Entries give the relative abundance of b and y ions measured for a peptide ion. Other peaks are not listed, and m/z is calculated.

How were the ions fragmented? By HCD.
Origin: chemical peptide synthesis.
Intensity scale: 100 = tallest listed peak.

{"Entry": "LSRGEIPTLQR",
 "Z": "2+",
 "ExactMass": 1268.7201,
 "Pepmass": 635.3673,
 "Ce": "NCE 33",
 "mz": [1095.616, 967.557, 913.510, 856.489, 854.473, 727.446, 656.373, 614.362, 578.825, 543.289, 535.309, 517.309, 427.740, 416.262, 414.246, 377.216, 357.224, 303.178, 201.123, 175.119],
 "RelativeIntensity": [35, 26, 63, 10, 31, 43, 52, 100, 10, 42, 18, 3, 4, 4, 4, 7, 26, 8, 11, 98],
 "ion": ["b10+", "b9+", "y8+", "y7+", "b8+", "y6+", "b6+", "y5+", "y10++", "b5+", "y9++", "y4+", "b8++", "y3+", "b4+", "b7++", "b3+", "y2+", "b2+", "y1+"]}

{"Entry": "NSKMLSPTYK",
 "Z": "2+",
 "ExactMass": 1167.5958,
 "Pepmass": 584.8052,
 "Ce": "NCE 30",
 "mz": [859.434, 839.433, 708.393, 661.334, 595.309, 574.302, 527.784, 508.277, 484.268, 461.218, 310.176, 202.082, 147.113],
 "RelativeIntensity": [5, 100, 51, 5, 31, 6, 25, 25, 39, 12, 17, 6, 45],
 "ion": ["b8+", "y7+", "y6+", "b6+", "y5+", "b5+", "y9++", "y4+", "y8++", "b4+", "y2+", "b2+", "y1+"]}

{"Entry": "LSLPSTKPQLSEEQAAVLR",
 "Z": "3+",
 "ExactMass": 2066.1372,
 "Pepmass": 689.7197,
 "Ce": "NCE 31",
 "mz": [1340.717, 1115.605, 1002.521, 977.534, 934.018, 915.489, 877.476, 828.949, 786.447, 785.433, 734.910, 670.862, 657.404, 529.346, 458.309, 387.271, 288.203, 201.123, 175.119],
 "RelativeIntensity": [29, 4, 11, 9, 7, 6, 100, 18, 13, 7, 13, 9, 11, 16, 13, 6, 7, 38, 12],
 "ion": ["y12+", "y10+", "y9+", "y18++", "y17++", "y8+", "y16++", "y15++", "y7+", "y14++", "y13++", "y12++", "y6+", "y5+", "y4+", "y3+", "y2+", "b2+", "y1+"]}

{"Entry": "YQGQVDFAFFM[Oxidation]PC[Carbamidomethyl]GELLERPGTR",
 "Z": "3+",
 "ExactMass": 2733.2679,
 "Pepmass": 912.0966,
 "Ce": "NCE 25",
 "mz": [1222.080, 1193.570, 1129.540, 1080.006, 1022.493, 948.958, 913.440, 839.906, 766.371, 692.854, 691.305, 576.278, 477.209, 349.151, 292.129],
 "RelativeIntensity": [100, 8, 42, 59, 26, 25, 37, 17, 13, 15, 6, 14, 17, 13, 61],
 "ion": ["y21++", "y20++", "y19++", "y18++", "y17++", "y16++", "y15++", "y14++", "y13++", "y12++", "b6+", "b5+", "b4+", "b3+", "b2+"]}

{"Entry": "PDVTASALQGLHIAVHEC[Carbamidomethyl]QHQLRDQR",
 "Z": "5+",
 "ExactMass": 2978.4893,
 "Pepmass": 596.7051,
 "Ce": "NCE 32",
 "mz": [1049.030, 963.977, 895.447, 890.121, 856.438, 838.905, 832.759, 803.749, 803.387, 780.070, 753.853, 742.375, 699.689, 685.323, 680.682, 642.987, 642.309, 620.802, 597.301, 595.812, 559.606, 502.904, 484.240, 413.203, 312.155, 303.178, 213.087, 175.119],
 "RelativeIntensity": [4, 5, 8, 7, 11, 15, 16, 6, 6, 9, 9, 10, 20, 9, 4, 11, 7, 5, 100, 2, 3, 1, 5, 4, 12, 33, 38, 7],
 "ion": ["y17++", "y15++", "y14++", "y23+++", "y22+++", "y13++", "y21+++", "y20+++", "y12++", "y19+++", "y11++", "y18+++", "y17+++", "y10++", "y16+++", "y15+++", "b7+", "y9++", "y14+++", "b12++", "y13+++", "y11+++", "b5+", "b4+", "b3+", "y2+", "b2+", "y1+"]}

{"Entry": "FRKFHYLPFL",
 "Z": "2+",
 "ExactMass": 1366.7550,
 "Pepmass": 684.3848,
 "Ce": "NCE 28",
 "mz": [1236.668, 1064.593, 992.547, 936.498, 879.462, 789.429, 716.399, 652.370, 618.837, 579.340, 545.303, 496.777, 489.307, 440.235, 432.272, 376.223, 358.703, 304.177, 279.170, 132.102],
 "RelativeIntensity": [1, 1, 100, 1, 13, 1, 8, 1, 30, 3, 18, 35, 9, 3, 1, 92, 1, 1, 12, 1],
 "ion": ["b9+", "y8+", "b7+", "y7+", "b6+", "y6+", "b5+", "y5+", "b9++", "b4+", "b8++", "b7++", "y4+", "b6++", "b3+", "y3+", "b5++", "b2+", "y2+", "y1+"]}

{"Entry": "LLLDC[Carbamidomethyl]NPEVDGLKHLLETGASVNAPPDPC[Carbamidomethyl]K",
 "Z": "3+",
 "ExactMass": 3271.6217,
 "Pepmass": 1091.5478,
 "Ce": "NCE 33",
 "mz": [1467.751, 1442.658, 1313.615, 1272.642, 1212.568, 1110.060, 1084.509, 1052.546, 898.409, 859.451, 784.366, 729.360, 713.329, 616.276, 455.286, 404.196, 340.259, 307.143, 227.175, 147.113],
 "RelativeIntensity": [11, 8, 12, 10, 8, 8, 13, 10, 16, 9, 15, 8, 100, 14, 13, 99, 8, 9, 68, 5],
 "ion": ["b13+", "y14+", "y13+", "y24++", "y12+", "y21++", "y10+", "y20++", "y8+", "b15++", "y7+", "b6+", "y6+", "y5+", "b4+", "y3+", "b3+", "y2+", "b2+", "y1+"]}

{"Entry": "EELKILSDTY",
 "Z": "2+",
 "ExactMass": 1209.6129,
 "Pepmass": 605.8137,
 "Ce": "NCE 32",
 "mz": [1029.546, 952.535, 928.499, 839.451, 813.472, 726.440, 613.356, 598.272, 500.271, 485.188, 372.177, 283.129, 259.092, 182.081],
 "RelativeIntensity": [8, 14, 15, 11, 3, 18, 22, 4, 8, 3, 9, 43, 22, 100],
 "ion": ["b9+", "y8+", "b8+", "y7+", "b7+", "b6+", "b5+", "y5+", "b4+", "y4+", "b3+", "y2+", "b2+", "y1+"]}